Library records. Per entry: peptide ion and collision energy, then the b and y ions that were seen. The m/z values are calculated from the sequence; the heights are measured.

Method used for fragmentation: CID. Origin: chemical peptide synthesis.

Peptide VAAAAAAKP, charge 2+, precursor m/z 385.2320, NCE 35
m/z:171.113 intensity:390 assignment:b2,
m/z:229.142 intensity:20 assignment:y5++,
m/z:242.150 intensity:210 assignment:b3,
m/z:300.179 intensity:240 assignment:y7++,
m/z:313.187 intensity:390 assignment:b4,
m/z:315.203 intensity:160 assignment:y3,
m/z:327.700 intensity:40 assignment:b8++,
m/z:335.698 intensity:250 assignment:y8++,
m/z:455.261 intensity:250 assignment:b6,
m/z:457.277 intensity:799 assignment:y5,
m/z:526.298 intensity:20 assignment:b7,
m/z:528.314 intensity:300 assignment:y6,
m/z:599.351 intensity:999 assignment:y7,
m/z:670.388 intensity:60 assignment:y8

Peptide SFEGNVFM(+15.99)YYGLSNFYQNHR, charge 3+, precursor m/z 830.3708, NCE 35
m/z:235.108 intensity:10 assignment:b2,
m/z:359.175 intensity:30 assignment:y5++,
m/z:364.150 intensity:30 assignment:b3,
m/z:489.731 intensity:20 assignment:y7++,
m/z:533.247 intensity:20 assignment:y8++,
m/z:589.789 intensity:20 assignment:y9++,
m/z:618.299 intensity:40 assignment:y10++,
m/z:634.283 intensity:90 assignment:b6,
m/z:699.831 intensity:50 assignment:y11++,
m/z:717.343 intensity:40 assignment:y5,
m/z:781.352 intensity:40 assignment:b7,
m/z:854.880 intensity:130 assignment:y13++,
m/z:928.387 intensity:999 assignment:b8,
m/z:978.454 intensity:170 assignment:y7,
m/z:1034.970 intensity:120 assignment:y16++,
m/z:1063.481 intensity:569 assignment:y17++,
m/z:1065.486 intensity:30 assignment:y8,
m/z:1128.002 intensity:669 assignment:y18++

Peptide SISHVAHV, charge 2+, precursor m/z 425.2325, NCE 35
m/z:201.123 intensity:170 assignment:b2,
m/z:255.145 intensity:120 assignment:y2,
m/z:281.658 intensity:100 assignment:y5++,
m/z:288.155 intensity:50 assignment:b3,
m/z:325.174 intensity:999 assignment:y6++,
m/z:326.182 intensity:120 assignment:y3,
m/z:366.693 intensity:769 assignment:b7++,
m/z:381.716 intensity:70 assignment:y7++,
m/z:524.283 intensity:80 assignment:b5,
m/z:562.310 intensity:150 assignment:y5,
m/z:595.320 intensity:80 assignment:b6,
m/z:649.342 intensity:809 assignment:y6,
m/z:732.379 intensity:80 assignment:b7

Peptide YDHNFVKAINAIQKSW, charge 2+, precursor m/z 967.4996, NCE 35
m/z:416.156 intensity:30 assignment:b3,
m/z:420.224 intensity:100 assignment:y3,
m/z:530.199 intensity:90 assignment:b4,
m/z:548.283 intensity:80 assignment:y4,
m/z:601.801 intensity:10 assignment:b10++,
m/z:629.369 intensity:20 assignment:y11++,
m/z:637.320 intensity:30 assignment:b11++,
m/z:661.367 intensity:50 assignment:y5,
m/z:677.268 intensity:130 assignment:b5,
m/z:693.862 intensity:60 assignment:b12++,
m/z:702.904 intensity:10 assignment:y12++,
m/z:732.404 intensity:60 assignment:y6,
m/z:757.891 intensity:230 assignment:b13++,
m/z:759.925 intensity:80 assignment:y13++,
m/z:776.336 intensity:280 assignment:b6,
m/z:821.939 intensity:220 assignment:b14++,
m/z:828.454 intensity:999 assignment:y14++,
m/z:846.447 intensity:140 assignment:y7,
m/z:865.455 intensity:639 assignment:b15++,
m/z:885.968 intensity:40 assignment:y15++,
m/z:904.431 intensity:70 assignment:b7,
m/z:959.531 intensity:50 assignment:y8,
m/z:975.468 intensity:30 assignment:b8,
m/z:1030.568 intensity:130 assignment:y9,
m/z:1088.552 intensity:180 assignment:b9,
m/z:1158.663 intensity:190 assignment:y10,
m/z:1202.595 intensity:70 assignment:b10,
m/z:1257.731 intensity:120 assignment:y11,
m/z:1273.632 intensity:100 assignment:b11,
m/z:1386.716 intensity:300 assignment:b12,
m/z:1404.800 intensity:60 assignment:y12,
m/z:1514.775 intensity:130 assignment:b13,
m/z:1518.843 intensity:40 assignment:y13

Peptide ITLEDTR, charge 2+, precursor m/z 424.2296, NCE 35
m/z:215.139 intensity:350 assignment:b2,
m/z:276.167 intensity:270 assignment:y2,
m/z:317.164 intensity:80 assignment:y5++,
m/z:367.688 intensity:30 assignment:y6++,
m/z:391.194 intensity:70 assignment:y3,
m/z:457.266 intensity:40 assignment:b4,
m/z:520.236 intensity:190 assignment:y4,
m/z:572.293 intensity:160 assignment:b5,
m/z:633.320 intensity:999 assignment:y5,
m/z:734.368 intensity:150 assignment:y6

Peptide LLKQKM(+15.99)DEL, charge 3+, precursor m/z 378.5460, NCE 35
m/z:132.102 intensity:120 assignment:y1,
m/z:227.175 intensity:120 assignment:b2,
m/z:242.168 intensity:30 assignment:b4++,
m/z:261.145 intensity:20 assignment:y2,
m/z:306.216 intensity:20 assignment:b5++,
m/z:326.155 intensity:80 assignment:y5++,
m/z:355.270 intensity:60 assignment:b3,
m/z:437.247 intensity:210 assignment:b7++,
m/z:454.231 intensity:999 assignment:y7++,
m/z:483.329 intensity:130 assignment:b4,
m/z:501.768 intensity:639 assignment:b8++,
m/z:510.773 intensity:759 assignment:y8++

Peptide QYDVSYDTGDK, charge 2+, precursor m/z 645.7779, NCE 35
m/z:292.129 intensity:32 assignment:b2,
m/z:420.209 intensity:97 assignment:y4,
m/z:506.225 intensity:32 assignment:b4,
m/z:535.236 intensity:161 assignment:y5,
m/z:698.299 intensity:226 assignment:y6,
m/z:785.331 intensity:999 assignment:y7,
m/z:884.400 intensity:64 assignment:y8,
m/z:999.427 intensity:161 assignment:y9

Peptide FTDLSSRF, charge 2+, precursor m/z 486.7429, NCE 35
m/z:166.086 intensity:82 assignment:y1,
m/z:248.629 intensity:12 assignment:y4++,
m/z:249.123 intensity:376 assignment:b2,
m/z:322.187 intensity:47 assignment:y2,
m/z:364.150 intensity:247 assignment:b3,
m/z:404.203 intensity:200 assignment:b7++,
m/z:409.219 intensity:235 assignment:y3,
m/z:413.209 intensity:59 assignment:y7++,
m/z:477.234 intensity:846 assignment:b4,
m/z:496.251 intensity:623 assignment:y4,
m/z:564.266 intensity:82 assignment:b5,
m/z:609.336 intensity:223 assignment:y5,
m/z:724.362 intensity:999 assignment:y6,
m/z:807.400 intensity:235 assignment:b7,
m/z:825.410 intensity:71 assignment:y7

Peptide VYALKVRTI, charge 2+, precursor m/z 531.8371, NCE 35
m/z:233.150 intensity:40 assignment:y2,
m/z:244.663 intensity:20 assignment:y4++,
m/z:263.139 intensity:519 assignment:b2,
m/z:308.711 intensity:110 assignment:y5++,
m/z:334.176 intensity:819 assignment:b3,
m/z:337.715 intensity:10 assignment:b6++,
m/z:365.253 intensity:120 assignment:y6++,
m/z:389.251 intensity:290 assignment:y3,
m/z:400.771 intensity:999 assignment:y7++,
m/z:415.766 intensity:220 assignment:b7++,
m/z:447.260 intensity:130 assignment:b4,
m/z:466.290 intensity:350 assignment:b8++,
m/z:482.303 intensity:929 assignment:y8++,
m/z:488.319 intensity:979 assignment:y4,
m/z:575.355 intensity:50 assignment:b5,
m/z:616.414 intensity:939 assignment:y5,
m/z:674.424 intensity:130 assignment:b6,
m/z:729.498 intensity:480 assignment:y6,
m/z:800.535 intensity:809 assignment:y7,
m/z:830.525 intensity:70 assignment:b7,
m/z:931.572 intensity:50 assignment:b8,
m/z:963.599 intensity:20 assignment:y8

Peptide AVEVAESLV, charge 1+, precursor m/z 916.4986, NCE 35
m/z:470.261 intensity:21 assignment:b5,
m/z:518.282 intensity:31 assignment:y5,
m/z:599.304 intensity:113 assignment:b6,
m/z:617.350 intensity:31 assignment:y6,
m/z:686.336 intensity:175 assignment:b7,
m/z:746.393 intensity:10 assignment:y7,
m/z:799.420 intensity:999 assignment:b8,
m/z:845.461 intensity:21 assignment:y8

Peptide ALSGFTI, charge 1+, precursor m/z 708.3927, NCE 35
m/z:233.150 intensity:40 assignment:y2,
m/z:329.182 intensity:729 assignment:b4,
m/z:380.218 intensity:210 assignment:y3,
m/z:476.250 intensity:999 assignment:b5,
m/z:524.271 intensity:20 assignment:y5,
m/z:577.298 intensity:989 assignment:b6,
m/z:637.356 intensity:20 assignment:y6

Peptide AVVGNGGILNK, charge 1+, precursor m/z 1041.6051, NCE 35
m/z:374.240 intensity:140 assignment:y3,
m/z:441.246 intensity:40 assignment:b5,
m/z:487.324 intensity:100 assignment:y4,
m/z:498.267 intensity:80 assignment:b6,
m/z:544.345 intensity:130 assignment:y5,
m/z:555.289 intensity:50 assignment:b7,
m/z:601.367 intensity:370 assignment:y6,
m/z:668.373 intensity:170 assignment:b8,
m/z:715.410 intensity:190 assignment:y7,
m/z:772.431 intensity:999 assignment:y8,
m/z:781.457 intensity:120 assignment:b9,
m/z:871.500 intensity:869 assignment:y9,
m/z:895.500 intensity:190 assignment:b10,
m/z:970.568 intensity:30 assignment:y10

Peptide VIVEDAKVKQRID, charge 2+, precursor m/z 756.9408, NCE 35
m/z:213.160 intensity:13 assignment:b2,
m/z:312.228 intensity:38 assignment:b3,
m/z:403.230 intensity:128 assignment:y3,
m/z:441.271 intensity:64 assignment:b4,
m/z:443.777 intensity:38 assignment:y7++,
m/z:479.296 intensity:282 assignment:y8++,
m/z:491.800 intensity:26 assignment:b9++,
m/z:531.289 intensity:371 assignment:y4,
m/z:536.809 intensity:218 assignment:y9++,
m/z:556.298 intensity:128 assignment:b5,
m/z:601.330 intensity:243 assignment:y10++,
m/z:627.335 intensity:115 assignment:b6,
m/z:633.880 intensity:512 assignment:b11++,
m/z:650.865 intensity:948 assignment:y11++,
m/z:659.383 intensity:704 assignment:y5,
m/z:690.422 intensity:999 assignment:b12++,
m/z:707.407 intensity:256 assignment:y12++,
m/z:854.498 intensity:384 assignment:b8,
m/z:886.547 intensity:295 assignment:y7,
m/z:957.584 intensity:602 assignment:y8,
m/z:982.593 intensity:102 assignment:b9,
m/z:1072.611 intensity:230 assignment:y9,
m/z:1110.652 intensity:90 assignment:b10,
m/z:1201.654 intensity:154 assignment:y10,
m/z:1300.722 intensity:192 assignment:y11